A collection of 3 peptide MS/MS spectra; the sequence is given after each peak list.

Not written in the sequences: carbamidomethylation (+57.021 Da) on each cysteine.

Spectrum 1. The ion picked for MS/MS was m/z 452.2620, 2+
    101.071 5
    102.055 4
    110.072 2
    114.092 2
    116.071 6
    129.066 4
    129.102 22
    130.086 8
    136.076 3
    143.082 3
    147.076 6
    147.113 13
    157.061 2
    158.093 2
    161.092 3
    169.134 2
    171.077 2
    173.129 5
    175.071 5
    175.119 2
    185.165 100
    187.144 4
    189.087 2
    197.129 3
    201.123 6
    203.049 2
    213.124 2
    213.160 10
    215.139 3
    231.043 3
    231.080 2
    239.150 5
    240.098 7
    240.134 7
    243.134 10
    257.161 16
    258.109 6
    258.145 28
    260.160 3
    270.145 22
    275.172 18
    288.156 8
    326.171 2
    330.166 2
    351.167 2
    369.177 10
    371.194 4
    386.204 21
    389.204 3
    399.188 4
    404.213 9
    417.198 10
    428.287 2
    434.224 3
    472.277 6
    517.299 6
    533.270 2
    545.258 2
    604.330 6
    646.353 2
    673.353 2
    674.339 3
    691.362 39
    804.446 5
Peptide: VISSIEQK - 99%
Backbone bonds with an ion: 7 of 7; Precursor neutral mass: 902.509 Da
Identified fragments: 101.071 = imm. Q | 102.055 = imm. E | 129.102 = y1-H2O | 130.086 = y1-NH3 | 147.076 = internal SS-CO | 147.113 = y1 | 157.061 = internal SS-H2O | 173.129 = internal IS-CO | 175.071 = internal SS | 185.165 = a2 | 201.123 = internal IS | 213.160 = b2 | 215.139 = internal IE-CO | 240.098 = internal EQ-H2O | 243.134 = internal IE | 257.161 = y2-H2O | 258.109 = internal EQ | 258.145 = y2-NH3 | 270.145 = internal ISS-H2O | 275.172 = y2 | 288.156 = internal ISS | 330.166 = internal SIE | 371.194 = internal IEQ | 386.204 = y3-H2O | 404.213 = y3 | 417.198 = internal SSIE | 517.299 = y4 | 604.330 = y5 | 673.353 = y6-H2O | 674.339 = y6-NH3 | 691.362 = y6 | 804.446 = y7

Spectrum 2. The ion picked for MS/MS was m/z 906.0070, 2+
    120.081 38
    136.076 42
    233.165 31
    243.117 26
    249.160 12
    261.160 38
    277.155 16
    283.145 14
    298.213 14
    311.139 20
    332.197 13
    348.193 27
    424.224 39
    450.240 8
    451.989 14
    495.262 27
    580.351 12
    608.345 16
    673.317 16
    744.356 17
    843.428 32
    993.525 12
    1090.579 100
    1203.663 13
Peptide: LFYLALPPSVYEAVTK - 90%
Backbone bonds with an ion: 5 of 15; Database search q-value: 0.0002; Species: Equus caballus; Precursor neutral mass: 1809.999 Da
Identified fragments: 120.081 = imm. F | 136.076 = imm. Y | 233.165 = a2 | 249.160 = internal YL-CO | 261.160 = b2 | 277.155 = internal YL | 283.145 = internal FY-CO | 298.213 = internal LAL | 311.139 = internal FY | 348.193 = internal YLA | 424.224 = b3 | 495.262 = internal FYLA | 580.351 = a5 | 608.345 = b5 | 673.317 = internal PPSVYE | 993.525 = y9 | 1090.579 = y10 | 1203.663 = y11

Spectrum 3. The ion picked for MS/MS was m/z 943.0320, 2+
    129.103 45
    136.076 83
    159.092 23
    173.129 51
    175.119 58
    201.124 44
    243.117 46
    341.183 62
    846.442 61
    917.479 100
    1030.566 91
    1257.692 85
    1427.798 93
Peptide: SLSAVGLNLIASGGTANALR - 90%
Backbone bonds with an ion: 7 of 19; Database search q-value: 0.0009; Species: Equus caballus; Precursor neutral mass: 1884.049 Da
Identified fragments: 173.129 = a2 | 175.119 = y1 | 201.124 = b2 | 341.183 = b4-H2O | 846.442 = y9 | 917.479 = y10 | 1030.566 = y11 | 1257.692 = y13 | 1427.798 = y15

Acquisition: The sample was obtained from Equus caballus. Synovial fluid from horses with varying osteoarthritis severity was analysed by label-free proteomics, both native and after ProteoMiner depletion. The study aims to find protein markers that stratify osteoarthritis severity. The proteins had been digested by trypsin. The experiment used Q Exactive as its mass spectrometer.